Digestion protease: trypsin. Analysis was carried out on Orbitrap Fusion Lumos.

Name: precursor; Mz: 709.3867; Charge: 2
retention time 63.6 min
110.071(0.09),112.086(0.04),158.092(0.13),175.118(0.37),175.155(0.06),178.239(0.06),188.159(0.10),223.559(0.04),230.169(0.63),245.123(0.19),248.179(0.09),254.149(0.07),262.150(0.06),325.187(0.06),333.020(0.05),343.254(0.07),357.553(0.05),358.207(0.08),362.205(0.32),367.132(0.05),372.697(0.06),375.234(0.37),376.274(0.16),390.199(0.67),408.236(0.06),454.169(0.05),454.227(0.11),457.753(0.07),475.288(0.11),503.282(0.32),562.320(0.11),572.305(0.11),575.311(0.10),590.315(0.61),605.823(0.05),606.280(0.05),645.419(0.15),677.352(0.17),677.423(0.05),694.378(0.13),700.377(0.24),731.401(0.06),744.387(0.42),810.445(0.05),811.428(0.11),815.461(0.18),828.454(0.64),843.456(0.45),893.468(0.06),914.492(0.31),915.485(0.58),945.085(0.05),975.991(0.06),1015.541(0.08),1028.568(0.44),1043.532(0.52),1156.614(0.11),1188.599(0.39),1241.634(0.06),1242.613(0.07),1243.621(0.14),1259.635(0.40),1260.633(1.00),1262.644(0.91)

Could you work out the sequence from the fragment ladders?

Given a precursor m/z of 709.3867 and a charge of 2+, the neutral mass equals 1416.759 Da.

y series, read from the C-terminus, beginning at water plus a proton (19.018):
y1 175.118: +156.100 = R
y2 262.150: +87.032 = S
y3 375.234: +113.084 = L/I
y5 575.311: +200.077 = possibly A + E
y? 731.401: +156.090 = possibly R, or G + V
y? 828.454: +97.053 = P
y? 915.485: +87.031 = S
y? 1028.568: +113.083 = L/I
How far from the last y ion to MH+? 389.20 = C(+57.02) with the terminal +229.16

Start at 1.007 (a proton) and follow the b series from the N-terminus:
b1 390.199: +389.192 = C(+57.02) with the terminal +229.16
b2 503.282: +113.083 = L/I
b3 590.315: +87.033 = S
b5 744.387: +154.072 = possibly G + P
b6 843.456: +99.069 = V
b7 914.492: +71.036 = A
b8 1043.532: +129.040 = E
b9 1156.614: +113.082 = L/I
MH+ less water exceeds the last b ion by 243.14, corresponding to possibly R + S

Given the precursor mass, the b ion at 744.387 and the y ion at 731.401 break bonds that are 57.01 apart: G

The matching sequence is [+229.1629]-C[+57.0215]LSPGVAELSR, which has a calculated mass of 1416.760 Da. The steps do not tell L from I, so the letters chosen there are not shown by the ladders.

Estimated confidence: very strong
Peak labels:
- imm R-NH3, 112.086
- y1-NH3, 158.092
- y1, 175.118
- intact tag, 230.169
- y2-NH3, 245.123
- int(PGV), 254.149
- y2, 262.150
- int(PGVA), 325.187
- y3-NH3, 358.207
- a1, 362.205
- y3, 375.234
- b1, 390.199
- int(PGVAE), 454.227
- a2, 475.288
- b2, 503.282
- a3, 562.320
- b3-H2O, 572.305
- y5, 575.311
- b3, 590.315
- parent-H2O(2+), 700.377
- y7, 731.401
- b5, 744.387
- y8-H2O, 810.445
- y8-NH3, 811.428
- a6, 815.461
- y8, 828.454
- b6, 843.456
- b7, 914.492
- y9, 915.485
- a8, 1015.541
- y10, 1028.568
- b8, 1043.532
- b9, 1156.614